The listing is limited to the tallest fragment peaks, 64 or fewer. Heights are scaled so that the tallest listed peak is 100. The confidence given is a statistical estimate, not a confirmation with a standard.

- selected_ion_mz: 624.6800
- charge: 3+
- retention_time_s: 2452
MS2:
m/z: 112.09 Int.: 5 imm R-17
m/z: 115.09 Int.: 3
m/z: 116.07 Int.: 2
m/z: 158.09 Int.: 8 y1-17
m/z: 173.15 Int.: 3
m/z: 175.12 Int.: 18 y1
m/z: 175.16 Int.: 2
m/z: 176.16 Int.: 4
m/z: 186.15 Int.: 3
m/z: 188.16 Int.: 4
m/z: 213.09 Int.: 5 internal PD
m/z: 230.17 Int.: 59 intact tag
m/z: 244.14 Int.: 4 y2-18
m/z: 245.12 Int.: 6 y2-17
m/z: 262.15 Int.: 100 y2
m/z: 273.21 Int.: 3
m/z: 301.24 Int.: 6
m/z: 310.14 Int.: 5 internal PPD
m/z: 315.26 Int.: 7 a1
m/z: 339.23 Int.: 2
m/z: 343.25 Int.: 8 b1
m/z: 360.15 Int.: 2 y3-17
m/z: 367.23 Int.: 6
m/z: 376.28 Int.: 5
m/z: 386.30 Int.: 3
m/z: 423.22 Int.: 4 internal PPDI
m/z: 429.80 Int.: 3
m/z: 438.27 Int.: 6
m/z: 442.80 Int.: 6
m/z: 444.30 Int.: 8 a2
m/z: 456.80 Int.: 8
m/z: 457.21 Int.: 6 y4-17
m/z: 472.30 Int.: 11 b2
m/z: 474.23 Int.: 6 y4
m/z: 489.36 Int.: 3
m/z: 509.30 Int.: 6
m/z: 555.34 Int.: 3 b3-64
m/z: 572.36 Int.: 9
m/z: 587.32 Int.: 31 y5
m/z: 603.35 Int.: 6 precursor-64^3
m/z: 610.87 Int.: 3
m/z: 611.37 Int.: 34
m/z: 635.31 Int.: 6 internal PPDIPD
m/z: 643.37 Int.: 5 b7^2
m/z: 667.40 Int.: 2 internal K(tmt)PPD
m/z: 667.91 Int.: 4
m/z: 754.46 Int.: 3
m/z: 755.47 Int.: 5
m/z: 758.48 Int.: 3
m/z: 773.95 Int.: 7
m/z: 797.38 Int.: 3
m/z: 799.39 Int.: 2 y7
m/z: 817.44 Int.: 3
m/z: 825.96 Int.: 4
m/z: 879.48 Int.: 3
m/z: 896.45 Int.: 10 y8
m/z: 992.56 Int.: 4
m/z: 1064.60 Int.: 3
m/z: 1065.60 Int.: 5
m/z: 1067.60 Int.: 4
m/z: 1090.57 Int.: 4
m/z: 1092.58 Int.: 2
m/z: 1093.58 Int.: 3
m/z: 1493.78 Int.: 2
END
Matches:
1) (tmt)-LEM(ox)K(tmt)PPDIPDSR (prob. 90%)
Modified residues: a TMT 6/10/11-plex tag on the N-terminus, oxidation on M3 and a TMT 6/10/11-plex tag on K4 | Formula: C76[13C]8H140N18[15N]2O25S | Calculated monoisotopic mass: 1871.0228 Da | Share of listed intensity explained: 64% | Bonds covered: 8 of 11 | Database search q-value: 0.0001 | From protein: Titin (Ttn, A2ASS6) | Species: Mus musculus | Order not fixed by the main ion series: M3-K4, P6-D7, P9-D10

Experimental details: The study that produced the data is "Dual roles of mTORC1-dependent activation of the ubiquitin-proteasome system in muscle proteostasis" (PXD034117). This one is from Mus musculus. The sample: material: skeletal muscle. The protease used was trypsin. Instrument for these spectra: Q Exactive HF.